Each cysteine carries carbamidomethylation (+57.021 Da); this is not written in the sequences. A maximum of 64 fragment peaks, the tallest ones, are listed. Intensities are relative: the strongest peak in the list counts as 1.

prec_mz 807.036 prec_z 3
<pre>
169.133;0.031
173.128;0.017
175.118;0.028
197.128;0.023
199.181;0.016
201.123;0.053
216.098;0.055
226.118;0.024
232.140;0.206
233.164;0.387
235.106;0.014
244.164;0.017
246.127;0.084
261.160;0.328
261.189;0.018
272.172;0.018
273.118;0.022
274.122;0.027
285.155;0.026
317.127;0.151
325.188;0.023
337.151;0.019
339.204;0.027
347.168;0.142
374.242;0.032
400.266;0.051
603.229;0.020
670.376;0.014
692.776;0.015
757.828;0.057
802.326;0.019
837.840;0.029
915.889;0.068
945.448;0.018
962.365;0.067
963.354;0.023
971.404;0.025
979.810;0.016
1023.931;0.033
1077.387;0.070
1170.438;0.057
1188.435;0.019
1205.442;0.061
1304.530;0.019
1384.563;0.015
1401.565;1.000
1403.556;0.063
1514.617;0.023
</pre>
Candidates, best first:
1. FLLSQGVCIPVQDCGCTHN[+0.9840]GR (99%)
PTMs: deamidation on N19
Formula: C100H159N31O33S3
Monoisotopic mass: 2418.0879 Da
Share of listed intensity explained: 87%
From protein: IgGFc-binding protein (FCGBP, Q9Y6R7)
Residues whose order the peaks leave open: F1-L2, S4-Q5, G6-V7, G15-H18
Fragment annotation: int. PV-CO at 169.133, int. LS-CO at 173.128, y1 at 175.118, int. PV at 197.128, int. LS at 201.123, int. SQ at 216.098, y2 at 232.140, a2 at 233.164, int. CI-CO at 246.127, b2 at 261.160, int. SQG at 273.118, int. CI at 274.122, int. QGV at 285.155, int. GVC at 317.127, int. PVQ at 325.188, y3 at 347.168, b3 at 374.242, y10++ at 603.229, y12-NH3++ at 692.776, y13++ at 757.828, y7 at 802.326, y14++ at 837.840, y16++ at 915.889, y8 at 962.365, y17-NH3++ at 971.404, y9 at 1077.387, y10-NH3 at 1188.435, y10 at 1205.442, y11 at 1304.530, y12 at 1401.565

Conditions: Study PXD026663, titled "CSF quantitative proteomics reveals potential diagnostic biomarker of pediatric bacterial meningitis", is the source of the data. Biological source: Homo sapiens. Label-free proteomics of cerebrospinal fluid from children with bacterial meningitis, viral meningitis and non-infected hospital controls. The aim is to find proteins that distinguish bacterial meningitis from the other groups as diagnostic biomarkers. Recorded for this sample: material: cerebrospinal fluid. The proteins were cleaved with trypsin. What were the spectra measured on? Q Exactive. Note that fragments of known charge are reported as if singly charged.